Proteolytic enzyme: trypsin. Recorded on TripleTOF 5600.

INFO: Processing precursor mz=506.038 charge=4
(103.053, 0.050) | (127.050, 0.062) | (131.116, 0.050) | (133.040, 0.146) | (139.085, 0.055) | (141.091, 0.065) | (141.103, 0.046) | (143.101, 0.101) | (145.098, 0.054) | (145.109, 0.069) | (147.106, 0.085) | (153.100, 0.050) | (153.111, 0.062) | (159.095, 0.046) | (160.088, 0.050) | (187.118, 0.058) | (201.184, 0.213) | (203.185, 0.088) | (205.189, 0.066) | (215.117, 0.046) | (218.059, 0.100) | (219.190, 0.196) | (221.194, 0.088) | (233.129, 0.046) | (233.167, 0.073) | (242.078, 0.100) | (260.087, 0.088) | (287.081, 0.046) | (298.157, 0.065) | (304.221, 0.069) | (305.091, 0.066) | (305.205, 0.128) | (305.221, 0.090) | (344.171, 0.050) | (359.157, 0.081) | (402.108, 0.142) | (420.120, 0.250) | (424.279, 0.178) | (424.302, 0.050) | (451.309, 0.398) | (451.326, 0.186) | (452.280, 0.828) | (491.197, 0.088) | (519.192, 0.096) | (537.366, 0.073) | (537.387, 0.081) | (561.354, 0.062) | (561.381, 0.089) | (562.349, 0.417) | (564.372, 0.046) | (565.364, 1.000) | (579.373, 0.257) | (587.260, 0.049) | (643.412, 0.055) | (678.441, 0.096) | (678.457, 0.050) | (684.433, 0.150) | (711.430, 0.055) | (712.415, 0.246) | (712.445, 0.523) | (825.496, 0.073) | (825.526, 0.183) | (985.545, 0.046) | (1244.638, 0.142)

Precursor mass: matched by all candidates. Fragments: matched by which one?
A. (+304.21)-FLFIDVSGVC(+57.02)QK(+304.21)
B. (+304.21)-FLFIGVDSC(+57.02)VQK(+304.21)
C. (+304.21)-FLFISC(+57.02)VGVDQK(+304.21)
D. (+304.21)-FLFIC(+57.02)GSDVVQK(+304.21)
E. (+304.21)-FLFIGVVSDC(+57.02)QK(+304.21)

D, peptide (+304.21)-FLFIC(+57.02)GSDVVQK(+304.21). Matched b and y fragment ions: 6 for A, 7 for B, 6 for C, 9 for D and 6 for E.

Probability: 99%
Peak assignments:
m/z 218.059: internal-C(+57.02)G
m/z 242.078: internal-GSD-H2O
m/z 260.087: internal-GSD
m/z 287.081: internal-C(+57.02)GS-H2O
m/z 305.091: internal-C(+57.02)GS
m/z 359.157: internal-GSDV
m/z 420.120: internal-C(+57.02)GSD
m/z 424.279: a1
m/z 451.326: y1
m/z 452.280: b1
m/z 537.366: a2
m/z 562.349: y2-NH3
m/z 565.364: b2
m/z 579.373: y2
m/z 678.441: y3
m/z 684.433: a3
m/z 712.445: b3
m/z 825.526: b4
m/z 985.545: b5
m/z 1244.638: b8